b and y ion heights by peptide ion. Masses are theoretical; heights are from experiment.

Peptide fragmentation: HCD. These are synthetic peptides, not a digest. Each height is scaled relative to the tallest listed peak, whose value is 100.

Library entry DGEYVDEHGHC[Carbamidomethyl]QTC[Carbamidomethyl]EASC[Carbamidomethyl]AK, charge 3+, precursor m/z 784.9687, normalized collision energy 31
147.113 8 y1+
173.056 27 b2+
218.150 8 y2+
302.098 91 b3+
378.181 12 y3+
463.689 1 y8++
465.162 27 b4+
465.213 9 y4+
527.718 1 y9++
536.250 18 y5+
564.230 8 b5+
570.223 5 b10++
607.734 6 y10++
650.238 6 b11++
665.292 13 y6+
676.263 8 y11++
679.257 7 b6+
704.774 18 y12++
714.268 6 b12++
764.792 7 b13++
773.303 46 y13++
808.300 2 b7+
825.323 20 y7+
837.825 25 y14++
895.338 100 y15++
909.328 5 b15++
926.371 25 y8+
944.872 86 y16++
945.358 79 b8+
1002.380 3 b9+
1026.404 59 y17++
1054.429 9 y9+
1090.925 4 y18++
1139.439 7 b10+
1214.460 12 y10+
1299.469 2 b11+
1351.519 4 y11+
1408.540 7 y12+

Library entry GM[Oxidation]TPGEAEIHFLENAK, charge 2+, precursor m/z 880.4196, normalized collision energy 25
147.113 3 y1+
205.064 13 b2+
218.150 3 y2+
306.112 15 b3+
332.193 7 y3+
460.186 1 b5+
461.235 5 y4+
574.320 7 y5+
589.229 3 b6+
650.830 1 y11++
660.266 3 b7+
679.341 2 y12++
721.388 8 y6+
727.867 100 y13++
778.391 34 y14++
789.308 2 b8+
807.367 2 b15++
851.909 2 y15++
858.447 16 y7+
902.392 3 b9+
971.531 7 y8+
1039.451 4 b10+
1100.573 6 y9+
1171.611 11 y10+
1186.520 3 b11+
1299.604 3 b12+
1300.653 2 y11+
1357.675 4 y12+
1428.646 4 b13+
1454.727 21 y13+
1542.689 1 b14+
1555.775 3 y14+
1613.726 1 b15+

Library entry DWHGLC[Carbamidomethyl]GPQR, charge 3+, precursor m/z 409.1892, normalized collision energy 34
175.119 100 y1+
200.619 29 y3++
303.178 25 y2+
309.145 4 y5++
400.230 76 y3+
439.172 15 b3+
457.252 87 y4+
462.727 5 y8++
496.194 32 b4+
609.278 12 b5+
617.282 16 y5+
787.388 3 y7+

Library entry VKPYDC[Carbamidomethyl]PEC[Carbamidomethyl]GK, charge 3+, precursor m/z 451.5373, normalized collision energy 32
147.113 8 y1+
204.134 13 y2+
228.171 14 b2+
295.634 35 y5++
302.160 4 b5++
364.165 54 y3+
375.649 4 y6++
382.176 1 b6++
433.163 1 y7++
488.287 1 b4+
493.208 22 y4+
514.694 1 y8++
563.221 14 y9++
590.260 100 y5+
627.268 16 y10++
750.291 12 y6+
763.344 2 b6+
865.318 14 y7+
1028.381 11 y8+
1125.434 5 y9+

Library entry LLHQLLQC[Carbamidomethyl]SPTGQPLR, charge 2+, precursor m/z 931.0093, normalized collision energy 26
175.119 9 y1+
364.234 37 b3+
385.256 32 y3+
492.293 30 b4+
570.336 10 y5+
605.377 44 b5+
718.461 35 b6+
768.436 22 y7+
817.925 100 y14++
846.520 24 b7+
855.468 24 y8+
874.467 9 y15++
1006.550 15 b8+
1015.499 45 y9+
1093.582 10 b9+
1143.557 40 y10+
1256.642 44 y11+
1369.726 24 y12+
1476.763 11 b13+
1497.784 17 y13+